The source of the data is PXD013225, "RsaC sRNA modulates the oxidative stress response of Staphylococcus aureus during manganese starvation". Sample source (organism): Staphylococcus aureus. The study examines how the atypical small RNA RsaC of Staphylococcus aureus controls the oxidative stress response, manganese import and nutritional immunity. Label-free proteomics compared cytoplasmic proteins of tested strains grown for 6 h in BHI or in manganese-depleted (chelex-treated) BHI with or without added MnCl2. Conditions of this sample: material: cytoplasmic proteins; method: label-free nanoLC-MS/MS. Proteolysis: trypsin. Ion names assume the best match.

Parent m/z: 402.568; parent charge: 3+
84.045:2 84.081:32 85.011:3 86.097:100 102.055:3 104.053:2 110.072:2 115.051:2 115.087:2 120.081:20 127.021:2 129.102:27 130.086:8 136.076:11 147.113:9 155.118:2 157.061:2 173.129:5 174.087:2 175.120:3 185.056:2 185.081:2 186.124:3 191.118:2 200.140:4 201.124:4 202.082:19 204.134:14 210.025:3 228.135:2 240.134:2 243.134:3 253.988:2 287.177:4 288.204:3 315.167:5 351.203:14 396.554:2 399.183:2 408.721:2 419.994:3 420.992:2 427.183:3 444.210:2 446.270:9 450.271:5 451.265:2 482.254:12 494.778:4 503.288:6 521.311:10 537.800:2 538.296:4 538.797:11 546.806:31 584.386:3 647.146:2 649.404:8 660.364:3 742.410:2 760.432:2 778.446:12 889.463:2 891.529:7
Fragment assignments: 84.045 (Imm-E-H2O); 84.081 (Imm-K-NH3); 86.097 (Imm-L/I); 102.055 (Imm-E); 120.081 (Imm-F); 129.102 (y_1-H2O+); 130.086 (y_1-NH3+); 147.113 (y_1+); 173.129 (a_2+); 174.087 (internal SN-CO); 186.124 (y_2-H2O+); 200.140 (internal KA); 201.124 (b_2+); 202.082 (internal SN); 204.134 (y_2+); 228.135 (internal NL); 243.134 (internal LE); 315.167 (b_3+); 351.203 (y_3+); 444.210 (internal SNLE); 446.270 (y_8++); 450.271 (y_4+); 494.778 (y_9-NH3++); 503.288 (y_9++); 521.311 (y_5+); 537.800 (y_10-H2O++); 538.296 (y_10-NH3++); 546.806 (y_10++); 649.404 (y_6+); 760.432 (y_7-H2O+); 778.446 (y_7+); 891.529 (y_8+)
Putative peptide: ISNLEKAVFGK
Estimated confidence: 99%
Modified residues: none
Chemical formula: C55H92N14O16
Calculated mass: 1204.6816 Da
Explained intensity: 79%
Bonds covered: 10 of 10
From protein: Cell cycle protein GpsB (gpsB, Q99U42)
Organism: Staphylococcus aureus
Measured neutral mass: 1204.682 Da
Order not shown by the fragments: none